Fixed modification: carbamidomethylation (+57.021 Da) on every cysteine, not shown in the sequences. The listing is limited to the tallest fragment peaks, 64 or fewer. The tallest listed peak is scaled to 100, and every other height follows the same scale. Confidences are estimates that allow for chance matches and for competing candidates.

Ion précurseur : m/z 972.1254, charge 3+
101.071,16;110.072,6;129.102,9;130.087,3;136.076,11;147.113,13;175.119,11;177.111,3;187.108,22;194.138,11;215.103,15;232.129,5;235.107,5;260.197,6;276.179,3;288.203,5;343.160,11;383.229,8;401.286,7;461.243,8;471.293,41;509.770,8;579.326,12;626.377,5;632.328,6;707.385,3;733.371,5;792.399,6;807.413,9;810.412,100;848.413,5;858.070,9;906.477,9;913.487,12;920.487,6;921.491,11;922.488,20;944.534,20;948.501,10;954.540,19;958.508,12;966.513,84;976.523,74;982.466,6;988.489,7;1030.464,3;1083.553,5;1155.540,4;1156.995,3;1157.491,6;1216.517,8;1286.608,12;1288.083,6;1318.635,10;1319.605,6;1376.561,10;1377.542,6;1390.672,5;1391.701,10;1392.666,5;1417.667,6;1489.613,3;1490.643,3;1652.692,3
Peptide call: DVQPPKQQPMIYICGECHTENEIK
ID confidence: very high, 99%
Lower-ranked matches: nothing close
Chemical formula: C124H196N34O41S3; Precursor error: +2.9 ppm; Share of listed intensity explained: 26%; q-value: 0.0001; Protein's organism: Homo sapiens; Observed mass: 2913.354 Da
Annotation:
| m/z | ion |
|---|---|
| 147.113 | y1 |
| 260.197 | y2 |
| 632.328 | y5 |
| 733.371 | y6 |
| 1030.464 | y8 |
| 1216.517 | y10 |
| 1376.561 | y11 |
| 1652.692 | y13 |
| 1286.608 | y21++ |
| 858.070 | y21+++ |
| 215.103 | b2 |
| 343.160 | b3 |
| 921.491 | b8 |
| 461.243 | b8++ |
| 509.770 | b9++ |
| 129.102 | y1-H2O |
| 130.087 | y1-NH3 |
| 187.108 | a2 |
| 579.326 | int(PPKQQ) |
| 101.071 | imm Q |
| 110.072 | imm H |
| 136.076 | imm Y |

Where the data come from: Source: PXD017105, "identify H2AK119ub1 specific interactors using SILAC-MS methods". Sampled organism(s): Homo sapiens. Experimental condition: strain: HEK293T; material: nuclear extract pull-down; extract: mononucleosome pull-down, in-gel digest; bait: H2AK119ub1 mononucleosome and unmodified H2A mononucleosome mixed. enzyme=trypsin. Peptides were fragmented with HCD and the spectra were recorded on Q Exactive.